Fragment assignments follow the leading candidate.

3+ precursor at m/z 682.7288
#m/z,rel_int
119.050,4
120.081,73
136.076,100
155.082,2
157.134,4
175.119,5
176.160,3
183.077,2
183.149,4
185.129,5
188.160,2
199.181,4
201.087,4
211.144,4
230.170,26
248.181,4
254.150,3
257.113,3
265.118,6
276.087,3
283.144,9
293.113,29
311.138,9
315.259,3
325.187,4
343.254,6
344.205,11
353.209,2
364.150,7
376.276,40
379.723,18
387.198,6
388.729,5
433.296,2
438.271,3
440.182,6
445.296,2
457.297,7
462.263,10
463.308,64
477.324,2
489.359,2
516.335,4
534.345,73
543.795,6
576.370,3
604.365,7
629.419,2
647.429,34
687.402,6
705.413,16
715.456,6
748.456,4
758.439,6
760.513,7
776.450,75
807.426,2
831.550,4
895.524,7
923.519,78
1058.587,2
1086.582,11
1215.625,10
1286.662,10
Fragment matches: 376.276 (y1 +K[TMT6plex]), 463.308 (y2 +S), 534.345 (y3 +A), 647.429 (y4 +L), 760.513 (y5 +L), 831.550 (y6 +A), 343.254 (b1 +[TMT6plex]-I), 457.297 (b2 +N), 604.365 (b3 +F), 705.413 (b4 +T), 776.450 (b5 +A), 923.519 (b6 +F), 1086.582 (b7 +Y), 1215.625 (b8 +E), 1286.662 (b9 +A), 445.296 (y2-H2O), 516.335 (y3-H2O), 629.419 (y4-H2O), 687.402 (b4-H2O), 758.439 (b5-H2O), 315.259 (a1), 576.370 (a3), 748.456 (a5), 895.524 (a6), 1058.587 (a7), 157.134 (AL-CO internal), 183.077 (EA-H2O internal), 185.129 (AL internal), 201.087 (EA internal), 265.118 (YE-CO internal), 283.144 (FY-CO internal), 293.113 (YE internal), 311.138 (FY internal), 364.150 (YEA internal), 440.182 (FYE internal), 120.081 (imm. F), 136.076 (imm. Y), 230.170 (intact tag)
Top hit: [TMT6plex]-INFTAFYEALLASK[TMT6plex] (confidence 99%)
Theoretical neutral mass: 2045.1603 Da
Explained intensity: 86%
Protein: Transcriptional regulator AbrB (Synpcc7942_1969, Q31LS0)
Position in protein: 44-57
Protein's organism: Synechococcus elongatus
Neutral mass: 2045.165 Da
Order not shown by the fragments: none

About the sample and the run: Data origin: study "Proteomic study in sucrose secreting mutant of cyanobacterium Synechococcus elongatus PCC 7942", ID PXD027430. Organism: Synechococcus elongatus PCC 7942 = FACHB-805. Enzymatic digestion was performed using trypsin. Which instrument? Q Exactive HF.